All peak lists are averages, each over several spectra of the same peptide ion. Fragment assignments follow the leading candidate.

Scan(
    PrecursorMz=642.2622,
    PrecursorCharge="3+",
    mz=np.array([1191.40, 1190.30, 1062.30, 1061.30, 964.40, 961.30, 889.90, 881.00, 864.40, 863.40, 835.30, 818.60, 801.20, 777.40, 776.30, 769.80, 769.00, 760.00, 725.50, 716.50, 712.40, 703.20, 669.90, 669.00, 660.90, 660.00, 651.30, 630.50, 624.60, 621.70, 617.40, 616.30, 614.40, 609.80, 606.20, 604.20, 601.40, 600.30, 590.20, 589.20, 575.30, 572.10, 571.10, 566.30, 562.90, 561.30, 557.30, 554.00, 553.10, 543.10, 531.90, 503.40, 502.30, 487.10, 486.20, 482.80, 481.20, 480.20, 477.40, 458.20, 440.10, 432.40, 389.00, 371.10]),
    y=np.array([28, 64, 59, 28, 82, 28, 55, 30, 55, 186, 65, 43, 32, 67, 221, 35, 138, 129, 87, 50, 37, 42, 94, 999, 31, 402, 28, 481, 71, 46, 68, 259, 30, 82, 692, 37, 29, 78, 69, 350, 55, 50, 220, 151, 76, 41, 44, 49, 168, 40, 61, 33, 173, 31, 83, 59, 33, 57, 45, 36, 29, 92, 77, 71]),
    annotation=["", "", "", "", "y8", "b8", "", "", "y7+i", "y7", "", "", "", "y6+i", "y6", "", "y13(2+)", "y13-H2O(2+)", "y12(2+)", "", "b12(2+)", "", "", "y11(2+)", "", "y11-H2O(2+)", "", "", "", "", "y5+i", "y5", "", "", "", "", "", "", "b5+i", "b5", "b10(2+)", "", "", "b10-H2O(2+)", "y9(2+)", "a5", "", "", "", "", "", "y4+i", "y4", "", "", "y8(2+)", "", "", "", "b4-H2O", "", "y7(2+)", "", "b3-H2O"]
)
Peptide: EC(cam)VSLPDC(cam)TSC(cam)NPEEK
Match probability: 99%
Modifications: carbamidomethylation on C2, carbamidomethylation on C8 and carbamidomethylation on C11
Chemical formula: C75H121N21O32S3
Calculated monoisotopic mass: 1923.7649 Da
Intensity explained: 55%
Bonds covered: 9 of 15
From protein: Mucin-5B (MUC5B, Q98UI9)
Location: 1183-1198
Stretches of unproven order: E1-V3, P6-D7, P13-K16

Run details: The analysed material came from Gallus gallus. Fragmented by CID. Fragment tolerance: 0.5 m/z.